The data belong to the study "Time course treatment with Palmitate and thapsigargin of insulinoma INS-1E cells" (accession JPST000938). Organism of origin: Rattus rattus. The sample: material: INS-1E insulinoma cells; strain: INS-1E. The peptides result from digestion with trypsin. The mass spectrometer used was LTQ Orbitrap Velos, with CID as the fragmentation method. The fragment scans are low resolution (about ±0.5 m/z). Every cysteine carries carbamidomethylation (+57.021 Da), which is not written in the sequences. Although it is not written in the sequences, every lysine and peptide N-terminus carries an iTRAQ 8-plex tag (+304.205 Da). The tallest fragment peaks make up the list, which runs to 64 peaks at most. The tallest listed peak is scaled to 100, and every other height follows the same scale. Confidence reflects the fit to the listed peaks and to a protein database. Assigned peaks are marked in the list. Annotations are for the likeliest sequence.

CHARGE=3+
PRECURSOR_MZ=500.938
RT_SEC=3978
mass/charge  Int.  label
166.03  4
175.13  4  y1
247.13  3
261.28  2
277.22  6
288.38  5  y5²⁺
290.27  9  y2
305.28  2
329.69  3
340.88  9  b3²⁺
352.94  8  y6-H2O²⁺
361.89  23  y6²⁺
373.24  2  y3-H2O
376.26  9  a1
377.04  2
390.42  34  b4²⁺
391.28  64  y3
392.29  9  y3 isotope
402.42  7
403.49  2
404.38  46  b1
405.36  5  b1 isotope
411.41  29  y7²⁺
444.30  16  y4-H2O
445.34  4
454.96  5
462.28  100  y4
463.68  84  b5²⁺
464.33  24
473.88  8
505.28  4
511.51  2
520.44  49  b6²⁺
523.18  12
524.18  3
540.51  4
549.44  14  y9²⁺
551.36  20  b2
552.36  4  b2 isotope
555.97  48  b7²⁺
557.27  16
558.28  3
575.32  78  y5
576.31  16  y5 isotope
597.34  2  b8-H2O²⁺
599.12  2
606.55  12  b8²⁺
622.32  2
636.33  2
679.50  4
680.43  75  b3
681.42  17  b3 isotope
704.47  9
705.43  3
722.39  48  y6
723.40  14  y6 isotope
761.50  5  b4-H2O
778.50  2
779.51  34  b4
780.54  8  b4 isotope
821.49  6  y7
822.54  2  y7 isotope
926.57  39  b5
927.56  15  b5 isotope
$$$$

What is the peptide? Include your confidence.
VFEVM[+15.9949]LATDR - 99%

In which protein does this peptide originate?
Protein-L-isoaspartate(D-aspartate) O-methyltransferase (Pcmt1, P22062, Rattus norvegicus), residues 28 to 37.

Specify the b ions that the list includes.
b1, b2, b3, b4, b5, b6, b7 and b8.

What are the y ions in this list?
y1, y2, y3, y4, y5, y6, y7 and y9.